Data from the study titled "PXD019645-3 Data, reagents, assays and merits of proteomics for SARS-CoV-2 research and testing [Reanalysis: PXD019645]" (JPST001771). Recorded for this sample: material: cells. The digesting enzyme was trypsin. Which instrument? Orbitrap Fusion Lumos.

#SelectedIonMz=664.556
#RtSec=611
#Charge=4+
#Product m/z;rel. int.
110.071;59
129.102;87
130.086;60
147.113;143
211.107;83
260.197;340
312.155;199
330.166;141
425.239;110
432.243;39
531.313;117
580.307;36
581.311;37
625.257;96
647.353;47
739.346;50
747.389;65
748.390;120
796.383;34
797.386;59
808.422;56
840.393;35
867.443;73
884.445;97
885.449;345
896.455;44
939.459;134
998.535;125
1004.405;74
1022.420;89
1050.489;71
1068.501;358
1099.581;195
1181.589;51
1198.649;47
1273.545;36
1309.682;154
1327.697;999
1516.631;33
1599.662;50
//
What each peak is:
y_1: 147.113
y_2: 260.197
y_7: 808.422
y_8: 939.459
b_9: 1022.420
b_12: 1273.545
b_14: 1516.631
y_1-H2O: 129.102
y_1-NH3: 130.086
b_9-H2O: 1004.405
b_15-H2O: 1599.662
immonium H: 110.071
Hits:
1) HDEESHSLSPPGENTVMADSFQIK [0.90]
Molecular formula: C112H171N31O42S
Calculated monoisotopic mass: 2654.1919 Da
Explained intensity: 23%
Bond coverage: 7 of 23
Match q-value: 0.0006
Stretches of unproven order: H1-S9, P10-G12, E13-N14, T15-V16, A18-Q22